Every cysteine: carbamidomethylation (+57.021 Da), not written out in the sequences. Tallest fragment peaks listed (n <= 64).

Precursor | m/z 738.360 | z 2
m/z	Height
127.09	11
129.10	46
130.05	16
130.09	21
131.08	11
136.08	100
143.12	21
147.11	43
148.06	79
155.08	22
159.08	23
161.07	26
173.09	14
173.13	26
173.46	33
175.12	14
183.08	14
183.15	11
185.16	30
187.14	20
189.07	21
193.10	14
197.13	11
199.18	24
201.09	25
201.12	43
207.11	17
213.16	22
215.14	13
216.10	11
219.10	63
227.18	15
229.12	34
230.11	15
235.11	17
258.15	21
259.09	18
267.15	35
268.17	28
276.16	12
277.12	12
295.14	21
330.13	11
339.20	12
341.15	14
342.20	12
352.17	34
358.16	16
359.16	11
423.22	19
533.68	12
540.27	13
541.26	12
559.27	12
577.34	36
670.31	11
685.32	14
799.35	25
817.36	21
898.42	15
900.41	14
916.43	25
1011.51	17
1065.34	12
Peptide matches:
1. SAAESIEEVIVEAE - 99%
PTMs: none; Backbone bonds with an ion: 8 of 13; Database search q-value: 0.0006; Taxon: Fusobacterium nucleatum; Neutral mass: 1474.705 Da
Explained peaks: y1-H2O (130.05) | a2 (131.08) | y1 (148.06) | b2 (159.08) | y2-H2O (201.09) | y2 (219.10) | b3 (230.11) | y3-H2O (330.13) | b4-H2O (341.15) | internal EVI (342.20) | internal EEV (358.16) | b4 (359.16) | b6-H2O (541.26) | b6 (559.27) | b7-H2O (670.31) | b8-H2O (799.35) | b8 (817.36) | b9-H2O (898.42) | b9 (916.43) | b10-H2O (1011.51)

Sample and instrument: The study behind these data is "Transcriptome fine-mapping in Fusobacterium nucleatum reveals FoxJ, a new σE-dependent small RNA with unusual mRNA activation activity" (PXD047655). Source species: Fusobacterium nucleatum subsp. nucleatum ATCC 23726. Sample conditions: strain: ATCC 23726; material: cells; genome: NZ_CP028109.1. Protease for the digest: trypsin. Acquisition: HCD on Orbitrap Fusion.